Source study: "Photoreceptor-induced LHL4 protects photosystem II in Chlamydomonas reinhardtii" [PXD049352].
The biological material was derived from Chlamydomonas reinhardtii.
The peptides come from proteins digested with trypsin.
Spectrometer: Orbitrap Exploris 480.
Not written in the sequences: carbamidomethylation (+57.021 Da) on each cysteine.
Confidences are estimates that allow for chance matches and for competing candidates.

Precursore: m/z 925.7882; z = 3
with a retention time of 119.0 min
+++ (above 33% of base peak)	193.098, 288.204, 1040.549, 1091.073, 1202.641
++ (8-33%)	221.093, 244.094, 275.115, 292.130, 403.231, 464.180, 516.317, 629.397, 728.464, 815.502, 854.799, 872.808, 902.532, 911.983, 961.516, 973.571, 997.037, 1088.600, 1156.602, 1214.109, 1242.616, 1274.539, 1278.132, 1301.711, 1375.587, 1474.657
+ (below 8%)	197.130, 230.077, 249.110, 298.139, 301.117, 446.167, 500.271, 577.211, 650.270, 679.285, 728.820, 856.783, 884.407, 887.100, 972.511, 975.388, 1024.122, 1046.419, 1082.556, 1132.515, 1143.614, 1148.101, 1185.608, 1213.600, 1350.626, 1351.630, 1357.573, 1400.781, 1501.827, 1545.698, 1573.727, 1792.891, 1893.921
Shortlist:
#1 GYAGDMTSAVALDTVVNDASSVLIDIR with a sodium ion in place of a proton (+21.982 Da); the site is not settled (0.90)
Organism: Chlamydomonas reinhardtii
Annotated peaks: 288.204 -> y2 | 193.098 -> a2 | 1202.641 -> y11 | 1040.549 -> y20^2 | 1091.073 -> y21^2 | 973.571 -> y9 | 1242.616 -> y24^2 | 1301.711 -> y12 | 221.093 -> b2 | 902.532 -> y8 | 1156.602 -> y22^2 | 961.516 -> y18^2 | 629.397 -> y5 | 815.502 -> y7 | 1278.132 -> y25^2 | 1088.600 -> y10 | 997.037 -> y19^2 | 911.983 -> y17^2 | 292.130 -> b3 | 403.231 -> y3 | 1214.109 -> y23^2 | 1274.539 -> b13 | 1375.587 -> b14 | 516.317 -> y4 | 728.464 -> y6 | 1474.657 -> b15 | 244.094 -> internal AGD | 464.180 -> b5 | 1501.827 -> y14 | 1357.573 -> b14-H2O | 230.077 -> internal ND | 301.117 -> internal NDA | 1573.727 -> b16 | 446.167 -> b5-H2O | 1185.608 -> y11-NH3 | 1400.781 -> y13 | 577.211 -> b6-H2O | 1082.556 -> y21-NH3^2